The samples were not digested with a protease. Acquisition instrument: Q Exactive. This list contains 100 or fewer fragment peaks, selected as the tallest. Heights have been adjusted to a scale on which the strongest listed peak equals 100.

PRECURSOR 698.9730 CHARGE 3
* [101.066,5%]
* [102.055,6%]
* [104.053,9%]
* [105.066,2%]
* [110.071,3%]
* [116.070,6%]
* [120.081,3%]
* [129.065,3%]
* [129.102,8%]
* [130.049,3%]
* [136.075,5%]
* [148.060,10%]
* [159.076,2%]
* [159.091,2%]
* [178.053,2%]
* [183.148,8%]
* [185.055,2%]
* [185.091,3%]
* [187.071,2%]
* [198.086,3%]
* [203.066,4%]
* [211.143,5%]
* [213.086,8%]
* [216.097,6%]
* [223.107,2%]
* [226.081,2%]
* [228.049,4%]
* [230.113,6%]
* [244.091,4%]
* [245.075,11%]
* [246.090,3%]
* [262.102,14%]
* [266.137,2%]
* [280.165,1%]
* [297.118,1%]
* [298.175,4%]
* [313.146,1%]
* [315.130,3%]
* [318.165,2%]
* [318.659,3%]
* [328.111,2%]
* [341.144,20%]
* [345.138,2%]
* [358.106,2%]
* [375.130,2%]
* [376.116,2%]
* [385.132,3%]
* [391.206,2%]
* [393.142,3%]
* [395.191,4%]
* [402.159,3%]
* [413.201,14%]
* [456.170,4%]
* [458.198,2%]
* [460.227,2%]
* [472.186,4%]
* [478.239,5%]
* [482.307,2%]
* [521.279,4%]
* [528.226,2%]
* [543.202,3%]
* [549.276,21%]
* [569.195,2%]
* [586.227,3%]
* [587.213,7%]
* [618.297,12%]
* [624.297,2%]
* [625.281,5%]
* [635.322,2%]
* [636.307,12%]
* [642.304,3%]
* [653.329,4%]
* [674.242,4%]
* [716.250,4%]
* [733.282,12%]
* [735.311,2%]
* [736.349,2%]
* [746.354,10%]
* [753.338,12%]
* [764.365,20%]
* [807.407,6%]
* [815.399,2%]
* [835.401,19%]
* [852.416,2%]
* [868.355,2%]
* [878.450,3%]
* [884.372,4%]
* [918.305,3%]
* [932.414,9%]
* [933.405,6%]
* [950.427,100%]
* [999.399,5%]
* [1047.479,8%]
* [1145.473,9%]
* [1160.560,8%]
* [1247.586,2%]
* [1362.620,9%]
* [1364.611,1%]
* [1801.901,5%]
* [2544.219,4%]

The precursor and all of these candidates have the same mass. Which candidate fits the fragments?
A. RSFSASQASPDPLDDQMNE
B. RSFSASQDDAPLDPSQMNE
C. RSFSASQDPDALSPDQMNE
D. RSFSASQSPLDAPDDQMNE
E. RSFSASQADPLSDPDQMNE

Answer: E
Tally of matched b and y ions: 10 for A, 10 for B, 12 for C, 11 for D and 18 for E.

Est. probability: 0.99
What each peak is:
148.060 y1
262.102 y2
393.142 y3
733.282 y6
1145.473 y10
391.206 b3
478.239 b4
549.276 b5
636.307 b6
318.659 b6^2+
764.365 b7
835.401 b8
950.427 b9
1047.479 b10
1160.560 b11
1247.586 b12
624.297 b12^2+
1362.620 b13
130.049 y1-H2O
244.091 y2-H2O
245.075 y2-NH3
375.130 y3-H2O
376.116 y3-NH3
716.250 y6-NH3
918.305 y8-NH3
460.227 b4-H2O
266.137 b5-H2O^2+
618.297 b6-H2O
746.354 b7-H2O
932.414 b9-H2O
933.405 b9-NH3
521.279 a5
807.407 a8
159.076 int SA
183.148 int PL-CO
185.055 int SD-H2O
185.091 int DP-CO
187.071 int AD
198.086 int SQ-H2O
203.066 int SD
211.143 int PL
213.086 int DP
216.097 int SQ
246.090 int MN
280.165 int PLS-H2O
298.175 int PLS
315.130 int QAD
328.111 int DPD
341.144 int PDQ
402.159 int SQAD
413.201 int DPLS
456.170 int DPDQ
472.186 int PDQM
586.227 int PDQMN
625.281 int PLSDPD
102.055 immonium E
104.053 immonium M
120.081 immonium F